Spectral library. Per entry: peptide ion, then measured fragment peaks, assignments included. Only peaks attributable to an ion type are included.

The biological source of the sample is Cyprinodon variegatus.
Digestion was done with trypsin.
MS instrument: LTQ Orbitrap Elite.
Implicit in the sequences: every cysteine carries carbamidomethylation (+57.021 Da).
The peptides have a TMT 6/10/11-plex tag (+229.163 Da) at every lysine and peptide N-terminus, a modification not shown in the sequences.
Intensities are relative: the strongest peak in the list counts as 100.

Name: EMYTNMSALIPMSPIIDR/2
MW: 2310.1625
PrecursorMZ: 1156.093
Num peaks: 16
175.119 87 y1
230.170 91 cleaved tag
273.119 14 y2-NH3
316.133 29 internal PMS
331.218 62 a1
359.213 100 b1
404.158 15 internal NMSA
490.251 53 b2
613.368 36 y5
653.318 38 b3
736.358 16 b4-H2O
754.367 25 b4
840.413 25 a5
868.408 62 b5
928.489 93 y8
1086.481 34 b7
Assignment confidence: 99%

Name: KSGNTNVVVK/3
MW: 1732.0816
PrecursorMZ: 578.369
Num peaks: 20
230.171 33 cleaved tag
366.245 4 b3 2+
376.276 25 y1
475.344 28 y2
521.805 3 b6-H2O 2+
522.301 5 b6-NH3 2+
574.412 24 y3
629.880 5 b8 2+
673.480 7 y4
787.527 3 y5
817.532 10 a4
845.527 16 b4
918.578 26 a5
946.577 14 b5
1032.621 34 a6
1060.618 100 b6
1131.689 5 a7
1146.662 5 y9
1159.682 23 b7
1733.094 10 prec
Assignment confidence: 99%